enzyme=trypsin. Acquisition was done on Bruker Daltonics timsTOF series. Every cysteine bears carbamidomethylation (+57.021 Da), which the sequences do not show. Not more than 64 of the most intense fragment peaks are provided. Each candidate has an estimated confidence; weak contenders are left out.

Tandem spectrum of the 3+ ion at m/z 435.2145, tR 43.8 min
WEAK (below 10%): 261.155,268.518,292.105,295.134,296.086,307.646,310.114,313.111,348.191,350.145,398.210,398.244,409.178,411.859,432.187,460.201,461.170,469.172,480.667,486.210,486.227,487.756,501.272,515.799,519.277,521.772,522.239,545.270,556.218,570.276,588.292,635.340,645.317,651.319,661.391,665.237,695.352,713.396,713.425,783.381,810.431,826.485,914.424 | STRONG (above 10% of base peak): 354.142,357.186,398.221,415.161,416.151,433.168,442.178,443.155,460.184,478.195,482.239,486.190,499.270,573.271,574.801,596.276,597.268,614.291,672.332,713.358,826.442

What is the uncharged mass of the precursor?
The calculation (m/z − 1.00728) × 3 returns 1302.622 Da.

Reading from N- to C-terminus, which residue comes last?
Lysine (K)

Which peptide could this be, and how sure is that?
* QDSFLVDTHNK [near certain]

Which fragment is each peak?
{"y2+": 261.155, "y5++": 307.646, "b3-H2O+": 313.111, "internal-SFL": 348.191, "internal-DTH": 354.142, "y6++": 357.186, "y3+": 398.210, "b4-H2O+": 460.184, "b4-NH3+": 461.170, "b4+": 478.195, "y4-NH3+": 482.239, "y4+": 499.270, "y9-H2O++": 521.772, "b9++": 522.239, "b5-H2O+": 573.271, "y10++": 588.292, "y5-H2O+": 596.276, "y5-NH3+": 597.268, "y5+": 614.291, "b6-H2O+": 672.332, "y6-H2O+": 695.352, "y6+": 713.358, "y7+": 826.442}

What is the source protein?
Calcium-activated chloride channel regulator 1 (A0A8D0YMY1, Sus scrofa), residues 539 to 549; number of other genes with the same peptide: 26.

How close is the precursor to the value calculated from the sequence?
The error is +1.0 ppm relative to the theoretical m/z of 435.2141.

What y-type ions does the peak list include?
y2, y3, y4, y5, y6, y7 and y10.

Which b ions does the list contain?
b4 and b9.